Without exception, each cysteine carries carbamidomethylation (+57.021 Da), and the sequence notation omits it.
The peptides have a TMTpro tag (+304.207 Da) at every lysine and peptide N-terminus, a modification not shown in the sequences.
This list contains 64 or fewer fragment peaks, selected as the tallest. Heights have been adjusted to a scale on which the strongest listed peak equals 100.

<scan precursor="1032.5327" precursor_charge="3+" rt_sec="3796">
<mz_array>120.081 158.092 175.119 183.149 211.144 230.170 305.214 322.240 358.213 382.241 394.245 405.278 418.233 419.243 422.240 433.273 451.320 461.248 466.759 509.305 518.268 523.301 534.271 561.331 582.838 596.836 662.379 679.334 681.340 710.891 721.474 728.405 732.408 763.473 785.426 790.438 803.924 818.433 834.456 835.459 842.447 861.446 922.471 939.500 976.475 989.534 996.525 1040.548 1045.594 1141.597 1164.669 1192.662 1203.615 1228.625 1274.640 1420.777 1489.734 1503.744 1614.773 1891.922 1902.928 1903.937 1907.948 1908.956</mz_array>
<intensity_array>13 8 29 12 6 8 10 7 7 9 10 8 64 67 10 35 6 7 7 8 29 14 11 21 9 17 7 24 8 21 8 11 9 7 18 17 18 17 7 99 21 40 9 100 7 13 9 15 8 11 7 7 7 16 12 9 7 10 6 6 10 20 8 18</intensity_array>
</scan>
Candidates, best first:
- RTGTDPIFIDADFNSTTPGGPIGGQTR - secure
Modifications: only the fixed ones; Molecular formula: C128[13C]7H212N36[15N]2O45; Precursor mass error: +3.8 ppm; Measured neutral mass: 3094.576 Da; Order not shown by the fragments: R1-D5, I9-D10, A11-D12, F13-N14, P21-I22, G24-T26
Ions assigned: {"F immonium": 120.08, "y1-NH3": 158.09, "y1": 175.12, "internal PI-CO": 183.15, "internal PI": 211.14, "intact tag": 305.21, "internal PIF": 358.21, "b5++": 418.23, "internal PGGPI": 422.24, "y4": 461.25, "b6++": 466.76, "y5": 518.27, "b7++": 523.30, "b8++": 596.84, "b10++": 710.89, "y7": 728.41, "y8": 785.43, "b12++": 803.92, "b5-NH3": 818.43, "b5": 835.46, "y9": 842.45, "y10-NH3": 922.47, "y10": 939.50, "y11": 1040.55, "b7": 1045.59, "y12": 1141.60, "a8": 1164.67, "b8": 1192.66, "y13": 1228.63, "b10": 1420.78, "y15": 1489.73}

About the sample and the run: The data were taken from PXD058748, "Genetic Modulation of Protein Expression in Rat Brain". The sample material stems from Rattus norvegicus. Digested with trypsin. Instrument and fragmentation method: Orbitrap Fusion, HCD.